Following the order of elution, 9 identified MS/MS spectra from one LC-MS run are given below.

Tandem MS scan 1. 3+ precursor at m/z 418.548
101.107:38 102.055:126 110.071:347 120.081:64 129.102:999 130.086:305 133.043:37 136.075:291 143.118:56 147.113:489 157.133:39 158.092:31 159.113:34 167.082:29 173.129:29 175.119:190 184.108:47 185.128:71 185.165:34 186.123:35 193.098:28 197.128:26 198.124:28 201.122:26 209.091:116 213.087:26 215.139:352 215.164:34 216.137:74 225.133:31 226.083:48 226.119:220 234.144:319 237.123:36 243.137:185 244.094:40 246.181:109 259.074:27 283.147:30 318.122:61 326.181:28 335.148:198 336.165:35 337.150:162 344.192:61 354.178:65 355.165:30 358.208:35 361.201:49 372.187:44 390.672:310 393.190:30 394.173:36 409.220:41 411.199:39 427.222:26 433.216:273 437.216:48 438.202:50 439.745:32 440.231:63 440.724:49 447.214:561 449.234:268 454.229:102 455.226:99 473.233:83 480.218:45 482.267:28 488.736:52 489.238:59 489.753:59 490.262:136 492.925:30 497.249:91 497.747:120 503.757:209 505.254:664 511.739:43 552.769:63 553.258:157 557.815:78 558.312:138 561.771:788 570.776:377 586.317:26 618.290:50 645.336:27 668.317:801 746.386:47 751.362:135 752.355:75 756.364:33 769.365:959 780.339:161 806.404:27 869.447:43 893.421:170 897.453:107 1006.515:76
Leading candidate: IENKTYGIC[Carbamidomethyl]R (confident)
Mods: carbamidomethylation on C9
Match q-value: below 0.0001
Peak assignments: imm K at 101.107, imm E at 102.055, imm C(cam) at 133.043, imm Y at 136.075, y1-NH3 at 158.092, y1 at 175.119, a2 at 215.139, int EN-H2O at 226.083, int EN at 244.094, y2-NH3 at 318.122, int NKT-H2O at 326.181, y2 at 335.148, int NKT at 344.192, int ENK-H2O at 354.178, int ENK at 372.187, y7-H2O^2 at 440.231, y7-NH3^2 at 440.724, y7^2 at 449.234, int ENKT at 473.233, y8-H2O^2 at 497.249, y8-NH3^2 at 497.747, y4 at 505.254, y9-H2O^2 at 561.771, y9^2 at 570.776, b5 at 586.317, y5 at 668.317, y6-H2O at 751.362, y6 at 769.365, b7 at 806.404, y7 at 897.453

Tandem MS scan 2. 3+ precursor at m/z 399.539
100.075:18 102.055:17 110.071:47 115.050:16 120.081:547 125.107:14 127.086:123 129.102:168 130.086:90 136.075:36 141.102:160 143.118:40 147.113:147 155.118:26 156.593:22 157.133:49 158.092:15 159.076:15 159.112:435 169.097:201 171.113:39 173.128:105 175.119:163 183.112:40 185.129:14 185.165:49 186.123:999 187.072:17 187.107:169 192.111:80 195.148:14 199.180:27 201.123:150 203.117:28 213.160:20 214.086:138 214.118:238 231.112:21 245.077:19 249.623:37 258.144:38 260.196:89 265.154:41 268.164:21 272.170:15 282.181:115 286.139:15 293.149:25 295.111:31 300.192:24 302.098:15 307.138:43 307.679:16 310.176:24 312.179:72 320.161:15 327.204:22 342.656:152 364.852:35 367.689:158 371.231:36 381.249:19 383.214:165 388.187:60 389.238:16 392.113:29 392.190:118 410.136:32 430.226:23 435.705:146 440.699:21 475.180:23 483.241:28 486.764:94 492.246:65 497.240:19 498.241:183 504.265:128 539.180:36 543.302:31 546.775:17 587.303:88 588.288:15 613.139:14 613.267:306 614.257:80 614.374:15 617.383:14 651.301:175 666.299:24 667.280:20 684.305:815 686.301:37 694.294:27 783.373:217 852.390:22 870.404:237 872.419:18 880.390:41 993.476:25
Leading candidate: NVLSVADDAHR (confident)
Mods: none
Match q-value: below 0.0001
Peak assignments: imm H at 110.071, int VA-CO at 143.118, y2^2 at 156.593, y1-NH3 at 158.092, int AD-CO at 159.076, int SV-CO at 159.112, int SV-H2O at 169.097, int VA at 171.113, int LS-CO at 173.128, y1 at 175.119, int LS-H2O at 183.112, int VL-CO at 185.165, a2 at 186.123, int AD at 187.072, int SV at 187.107, y3^2 at 192.111, int LS at 201.123, int VL at 213.160, b2 at 214.118, y4^2 at 249.623, int SVA at 258.144, int VLS-H2O at 282.181, int VAD at 286.139, int VLS at 300.192, int ADD at 302.098, y5^2 at 307.138, b3-NH3 at 310.176, y2 at 312.179, b3 at 327.204, y6^2 at 342.656, int LSVA at 371.231, y3 at 383.214, y7^2 at 392.190, y8^2 at 435.705, y9-H2O^2 at 483.241, y9^2 at 492.246, y4 at 498.241, y5 at 613.267, y6-H2O at 666.299, y6-NH3 at 667.280, y6 at 684.305, y7 at 783.373, y8-H2O at 852.390, y8 at 870.404

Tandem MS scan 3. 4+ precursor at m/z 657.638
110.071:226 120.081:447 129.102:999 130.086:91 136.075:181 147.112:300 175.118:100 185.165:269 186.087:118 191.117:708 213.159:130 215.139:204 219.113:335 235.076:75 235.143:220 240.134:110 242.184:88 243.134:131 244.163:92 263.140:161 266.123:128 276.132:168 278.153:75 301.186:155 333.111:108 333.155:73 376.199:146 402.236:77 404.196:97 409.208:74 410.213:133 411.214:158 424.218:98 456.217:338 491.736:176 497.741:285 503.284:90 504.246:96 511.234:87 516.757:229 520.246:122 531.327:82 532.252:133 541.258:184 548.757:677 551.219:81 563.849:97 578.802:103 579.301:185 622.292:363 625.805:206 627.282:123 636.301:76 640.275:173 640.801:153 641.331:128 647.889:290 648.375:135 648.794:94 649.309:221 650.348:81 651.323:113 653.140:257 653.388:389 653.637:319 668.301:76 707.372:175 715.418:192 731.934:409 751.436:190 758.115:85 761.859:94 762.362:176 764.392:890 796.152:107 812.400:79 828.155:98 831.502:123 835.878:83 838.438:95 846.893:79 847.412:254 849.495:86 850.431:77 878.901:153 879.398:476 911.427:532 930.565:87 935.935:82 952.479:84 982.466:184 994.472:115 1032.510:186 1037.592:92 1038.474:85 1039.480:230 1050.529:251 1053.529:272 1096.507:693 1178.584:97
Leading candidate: EILKPEVVEKPAPAPVVAKEEVKK (fairly confident)
Mods: none
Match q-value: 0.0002
Peak assignments: y1-H2O at 129.102, y1-NH3 at 130.086, y1 at 147.112, a2 at 215.139, b2 at 243.134, y10^2 at 563.849, y12^2 at 647.889, precursor-H2O^4 at 653.140, precursor-NH3^4 at 653.388, precursor-NH3^4+i at 653.637, y20^3 at 715.418, y14^2 at 731.934, b14^2 at 751.436, y21^3 at 758.115, y7 at 831.502, b16^2 at 849.495, y8 at 930.565, b9 at 1037.592
Another precursor seems to contribute: AFGGAM[Oxidation]GGFTTGPK (2+), giving b2 at 219.113, b3 at 276.132, y3 at 301.186, b4 at 333.155, y4 at 402.236, b5 at 404.196, y5 at 503.284, y6 at 650.348, y7 at 707.372, y8 at 764.392, y9 at 911.427, y10 at 982.466, y12 at 1096.507

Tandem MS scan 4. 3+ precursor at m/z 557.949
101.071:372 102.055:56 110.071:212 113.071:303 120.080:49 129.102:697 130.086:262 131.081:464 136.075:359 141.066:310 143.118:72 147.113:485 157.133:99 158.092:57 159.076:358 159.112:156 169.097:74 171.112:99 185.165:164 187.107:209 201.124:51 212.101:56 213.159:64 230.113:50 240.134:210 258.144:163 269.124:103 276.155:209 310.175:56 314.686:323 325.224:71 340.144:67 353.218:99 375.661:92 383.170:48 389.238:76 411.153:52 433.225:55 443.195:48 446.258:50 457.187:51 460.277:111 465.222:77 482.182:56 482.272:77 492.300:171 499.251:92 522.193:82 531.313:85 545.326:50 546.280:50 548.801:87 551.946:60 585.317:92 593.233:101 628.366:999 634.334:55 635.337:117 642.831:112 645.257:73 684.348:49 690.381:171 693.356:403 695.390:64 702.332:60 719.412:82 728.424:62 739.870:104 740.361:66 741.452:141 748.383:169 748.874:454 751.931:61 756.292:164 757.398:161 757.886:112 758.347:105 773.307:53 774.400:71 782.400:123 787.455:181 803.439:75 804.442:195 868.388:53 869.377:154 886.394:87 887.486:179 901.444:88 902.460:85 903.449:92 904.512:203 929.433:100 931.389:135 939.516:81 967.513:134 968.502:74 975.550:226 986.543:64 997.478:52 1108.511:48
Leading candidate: GTQTDGHAYIPAAIEK (confident)
Mods: none
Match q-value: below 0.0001
Peak assignments: imm Q at 101.071, imm E at 102.055, imm H at 110.071, y1-H2O at 129.102, y1-NH3 at 130.086, a2 at 131.081, imm Y at 136.075, b2-H2O at 141.066, y1 at 147.113, b2 at 159.076, int PA at 169.097, int TQ-H2O at 212.101, int TQ at 230.113, int PAA at 240.134, y2-H2O at 258.144, b3-H2O at 269.124, y2 at 276.155, y6^2 at 314.686, b7-H2O^2 at 340.144, int IPAA at 353.218, b8-H2O^2 at 375.661, y3 at 389.238, y4 at 460.277, y5 at 531.313, precursor-H2O^3 at 551.946, y11^2 at 585.317, y6 at 628.366, y12^2 at 642.831, y13-H2O^2 at 684.348, y13^2 at 693.356, y7 at 741.452, y14-H2O^2 at 748.383, y14-NH3^2 at 748.874, y8-NH3 at 887.486, y8 at 904.512, b9 at 931.389, y9 at 975.550

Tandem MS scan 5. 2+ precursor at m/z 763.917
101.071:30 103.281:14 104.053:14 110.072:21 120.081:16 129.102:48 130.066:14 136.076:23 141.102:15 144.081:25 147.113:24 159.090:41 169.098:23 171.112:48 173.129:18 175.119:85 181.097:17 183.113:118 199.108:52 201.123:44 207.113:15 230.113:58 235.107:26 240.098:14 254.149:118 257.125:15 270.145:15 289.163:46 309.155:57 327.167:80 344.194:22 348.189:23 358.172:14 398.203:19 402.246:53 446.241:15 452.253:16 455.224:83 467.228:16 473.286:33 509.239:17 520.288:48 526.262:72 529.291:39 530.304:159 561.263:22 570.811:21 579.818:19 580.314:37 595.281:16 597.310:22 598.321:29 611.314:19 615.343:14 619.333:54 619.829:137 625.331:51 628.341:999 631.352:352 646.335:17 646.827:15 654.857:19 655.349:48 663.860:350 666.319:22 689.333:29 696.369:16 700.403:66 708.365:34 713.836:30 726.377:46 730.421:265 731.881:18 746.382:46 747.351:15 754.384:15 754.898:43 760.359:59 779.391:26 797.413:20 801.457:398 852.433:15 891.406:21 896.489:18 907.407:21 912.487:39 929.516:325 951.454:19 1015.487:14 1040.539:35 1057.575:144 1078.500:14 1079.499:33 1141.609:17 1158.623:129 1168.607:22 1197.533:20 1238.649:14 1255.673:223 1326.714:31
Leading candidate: LSAPTQQAVTGALNR (confident)
Mods: none
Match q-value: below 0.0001
Peak assignments: imm Q at 101.071, int AP-CO at 141.102, int AP at 169.098, int AV at 171.112, a2 at 173.129, y1 at 175.119, int PT-H2O at 181.097, b2-H2O at 183.113, int PT at 199.108, b2 at 201.123, int TQ at 230.113, b3-H2O at 254.149, int QQ at 257.125, int APT at 270.145, y2 at 289.163, int PTQ-H2O at 309.155, int PTQ at 327.167, int TQQ at 358.172, int APTQ at 398.203, y3 at 402.246, b5-H2O at 452.253, int PTQQ at 455.224, y4 at 473.286, y10-H2O^2 at 520.288, int PTQQA at 526.262, y10^2 at 529.291, y5 at 530.304, y11-H2O^2 at 570.811, y11^2 at 579.818, b6-H2O at 580.314, b6 at 598.321, y12-H2O^2 at 619.333, y12-NH3^2 at 619.829, int PTQQAV at 625.331, y12^2 at 628.341, y6 at 631.352, y13-H2O^2 at 654.857, y13-NH3^2 at 655.349, y13^2 at 663.860, b7-H2O at 708.365, b7 at 726.377, y7 at 730.421, b8 at 797.413, y8 at 801.457, b9 at 896.489, y9-NH3 at 912.487, y9 at 929.516, y10-NH3 at 1040.539, y10 at 1057.575, y11 at 1158.623, y12 at 1255.673, y13 at 1326.714

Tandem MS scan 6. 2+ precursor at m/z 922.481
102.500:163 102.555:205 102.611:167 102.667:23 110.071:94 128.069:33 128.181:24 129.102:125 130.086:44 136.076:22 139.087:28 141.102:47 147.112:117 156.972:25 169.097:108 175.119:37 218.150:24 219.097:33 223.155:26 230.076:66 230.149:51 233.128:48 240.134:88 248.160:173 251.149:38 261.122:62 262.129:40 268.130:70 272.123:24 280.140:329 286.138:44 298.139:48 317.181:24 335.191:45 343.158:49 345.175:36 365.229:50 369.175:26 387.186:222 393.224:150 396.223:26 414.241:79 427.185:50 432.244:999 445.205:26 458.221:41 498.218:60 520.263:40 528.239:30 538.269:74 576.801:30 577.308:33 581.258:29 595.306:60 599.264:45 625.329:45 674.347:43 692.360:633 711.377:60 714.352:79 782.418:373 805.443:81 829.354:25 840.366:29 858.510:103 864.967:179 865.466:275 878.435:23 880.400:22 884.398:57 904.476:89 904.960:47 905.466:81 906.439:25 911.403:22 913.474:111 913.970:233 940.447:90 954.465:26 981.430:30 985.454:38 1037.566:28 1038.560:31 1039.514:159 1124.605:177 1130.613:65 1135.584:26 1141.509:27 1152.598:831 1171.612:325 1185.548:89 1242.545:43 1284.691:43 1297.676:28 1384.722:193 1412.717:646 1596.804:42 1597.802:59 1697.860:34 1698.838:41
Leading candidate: DNLNTRPEVIPYPSTK (confident)
Mods: none
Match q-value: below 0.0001
Peak assignments: y1-H2O at 129.102, y1-NH3 at 130.086, imm Y at 136.076, y1 at 147.112, b2 at 230.076, y2-H2O at 230.149, int PY-CO at 233.128, y2 at 248.160, int PY at 261.122, int PST-H2O at 268.130, int PST at 286.138, y3-H2O at 317.181, y3 at 335.191, b3 at 343.158, y4 at 432.244, int PYPS at 445.205, b9^2 at 520.263, b10^2 at 576.801, b10^2+i at 577.308, y5 at 595.306, b11^2 at 625.329, y6-H2O at 674.347, y6 at 692.360, b6 at 714.352, y7 at 805.443, y15^2 at 864.967, y15^2+i at 865.466, precursor-H2O^2 at 913.474, precursor-NH3^2 at 913.970, b8 at 940.447, b9 at 1039.514, a10 at 1124.605, y10 at 1130.613, b10 at 1152.598, a12 at 1384.722, b12 at 1412.717, b14 at 1596.804, b14+i at 1597.802, b15 at 1697.860

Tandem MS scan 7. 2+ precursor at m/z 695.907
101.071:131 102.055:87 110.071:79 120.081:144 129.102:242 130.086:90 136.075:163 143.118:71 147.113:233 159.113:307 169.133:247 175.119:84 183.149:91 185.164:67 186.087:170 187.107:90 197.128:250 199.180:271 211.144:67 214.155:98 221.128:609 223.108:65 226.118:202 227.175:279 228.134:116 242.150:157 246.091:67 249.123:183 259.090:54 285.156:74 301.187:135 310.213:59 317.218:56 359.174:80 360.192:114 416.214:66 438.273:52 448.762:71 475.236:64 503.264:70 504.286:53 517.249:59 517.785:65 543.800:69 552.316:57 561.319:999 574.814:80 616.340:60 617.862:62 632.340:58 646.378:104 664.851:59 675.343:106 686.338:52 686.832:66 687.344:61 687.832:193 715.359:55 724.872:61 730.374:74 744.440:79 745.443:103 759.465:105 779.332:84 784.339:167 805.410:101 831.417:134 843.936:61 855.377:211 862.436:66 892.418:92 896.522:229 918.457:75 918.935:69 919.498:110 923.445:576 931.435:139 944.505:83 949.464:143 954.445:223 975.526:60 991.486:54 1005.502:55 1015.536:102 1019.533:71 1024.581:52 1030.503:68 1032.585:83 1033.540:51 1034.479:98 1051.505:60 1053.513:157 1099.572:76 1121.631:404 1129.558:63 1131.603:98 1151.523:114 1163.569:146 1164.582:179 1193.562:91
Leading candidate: VGIPQHLSELGIK (confident)
Mods: none
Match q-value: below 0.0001
Peak assignments: imm Q at 101.071, imm E at 102.055, imm H at 110.071, a2 at 129.102, y1-NH3 at 130.086, y1 at 147.113, y3 at 317.218, y8^2 at 448.762, y9-NH3^2 at 504.286, y10-H2O^2 at 552.316, y10^2 at 561.319, y11^2 at 617.862, y6 at 646.378, b7 at 745.443, y7 at 759.465, y8 at 896.522, y9 at 1024.581, y10 at 1121.631, b11 at 1131.603

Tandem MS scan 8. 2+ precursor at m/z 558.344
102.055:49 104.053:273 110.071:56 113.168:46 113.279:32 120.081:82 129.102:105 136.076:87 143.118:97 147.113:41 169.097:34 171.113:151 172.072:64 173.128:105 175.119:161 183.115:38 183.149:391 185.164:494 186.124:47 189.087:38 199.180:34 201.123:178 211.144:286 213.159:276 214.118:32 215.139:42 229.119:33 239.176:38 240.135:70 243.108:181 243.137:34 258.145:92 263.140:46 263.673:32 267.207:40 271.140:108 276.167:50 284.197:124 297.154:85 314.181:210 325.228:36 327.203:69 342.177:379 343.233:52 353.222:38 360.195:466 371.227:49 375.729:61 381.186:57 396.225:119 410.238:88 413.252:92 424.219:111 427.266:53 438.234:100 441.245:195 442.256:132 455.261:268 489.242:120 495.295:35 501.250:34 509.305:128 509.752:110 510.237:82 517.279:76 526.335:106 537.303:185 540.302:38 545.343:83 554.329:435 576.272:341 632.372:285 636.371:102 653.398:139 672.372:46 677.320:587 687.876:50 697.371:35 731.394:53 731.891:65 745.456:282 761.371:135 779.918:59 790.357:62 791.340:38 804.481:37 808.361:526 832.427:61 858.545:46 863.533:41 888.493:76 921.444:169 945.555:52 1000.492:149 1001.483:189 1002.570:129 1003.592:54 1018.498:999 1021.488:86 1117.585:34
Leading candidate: IGSILSGSIIR (fairly confident)
Mods: none
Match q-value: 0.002
Peak assignments: a2 at 143.118, b2 at 171.113, y1 at 175.119, b3-H2O at 240.135, b3 at 258.145, a4 at 343.233, b4-H2O at 353.222, b4 at 371.227, y5 at 545.343, y6 at 632.372, y7 at 745.456, y8 at 858.545
Another precursor seems to contribute: IVAGNVVPLMTSEGQR (3+), giving b2 at 213.159, b3 at 284.197, b5 at 455.261, y4 at 489.242, b6 at 554.329, y5 at 576.272, b7 at 653.398, y6 at 677.320, y7 at 808.361, b9 at 863.533, y8 at 921.444, y9 at 1018.498

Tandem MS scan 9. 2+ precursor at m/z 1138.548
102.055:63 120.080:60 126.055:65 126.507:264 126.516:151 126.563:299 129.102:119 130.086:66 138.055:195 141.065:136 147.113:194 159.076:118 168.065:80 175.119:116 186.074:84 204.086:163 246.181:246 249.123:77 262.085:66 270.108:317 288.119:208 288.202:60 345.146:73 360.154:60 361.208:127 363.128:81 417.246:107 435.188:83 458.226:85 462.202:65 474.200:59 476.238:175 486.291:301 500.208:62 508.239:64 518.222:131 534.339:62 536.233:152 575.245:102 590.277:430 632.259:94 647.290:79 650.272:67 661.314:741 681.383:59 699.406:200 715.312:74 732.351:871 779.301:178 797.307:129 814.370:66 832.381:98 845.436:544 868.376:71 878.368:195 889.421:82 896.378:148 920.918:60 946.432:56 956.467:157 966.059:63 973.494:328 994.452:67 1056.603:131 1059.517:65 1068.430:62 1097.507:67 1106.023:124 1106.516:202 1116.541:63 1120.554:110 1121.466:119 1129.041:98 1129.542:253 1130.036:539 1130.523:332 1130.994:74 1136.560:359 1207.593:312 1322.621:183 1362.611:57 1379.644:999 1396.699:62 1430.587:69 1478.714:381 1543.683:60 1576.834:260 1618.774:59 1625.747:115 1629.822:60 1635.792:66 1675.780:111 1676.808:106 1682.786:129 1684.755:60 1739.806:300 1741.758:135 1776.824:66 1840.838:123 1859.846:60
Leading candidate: NNFRDAVEAAEAVGATQDELR (fairly confident)
Mods: none
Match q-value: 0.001
Peak assignments: imm E at 102.055, imm F at 120.080, y1 at 175.119, y2 at 288.202, y3 at 417.246, b5 at 647.290, b8 at 946.432, precursor-H2O^2 at 1129.542, precursor-NH3^2 at 1130.036, y16 at 1629.822, b18 at 1859.846
Another precursor seems to contribute: GTEFTGGM[Oxidation]VGDAYQLAANDDVK (2+), giving y1 at 147.113, b2 at 159.076, y2 at 246.181, b3 at 288.119, y3 at 361.208, b4 at 435.188, y4 at 476.238, b5 at 536.233, y5 at 590.277, b7 at 650.272, y6 at 661.314, y7 at 732.351, b8 at 797.307, y8 at 845.436, b9 at 896.378, y9 at 973.494, b11 at 1068.430, y10 at 1136.560, y11 at 1207.593, y12 at 1322.621, y13 at 1379.644, b14 at 1430.587, y14 at 1478.714, y15 at 1625.747, y18 at 1840.838

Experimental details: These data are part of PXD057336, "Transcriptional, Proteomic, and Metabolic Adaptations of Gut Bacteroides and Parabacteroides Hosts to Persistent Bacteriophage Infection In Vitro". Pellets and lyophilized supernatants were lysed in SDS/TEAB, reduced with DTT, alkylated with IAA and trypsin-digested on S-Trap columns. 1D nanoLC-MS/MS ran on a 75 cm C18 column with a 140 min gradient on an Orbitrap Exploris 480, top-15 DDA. Peptides were generated by digestion with trypsin. Which instrument and fragmentation? Orbitrap Exploris 480 and HCD.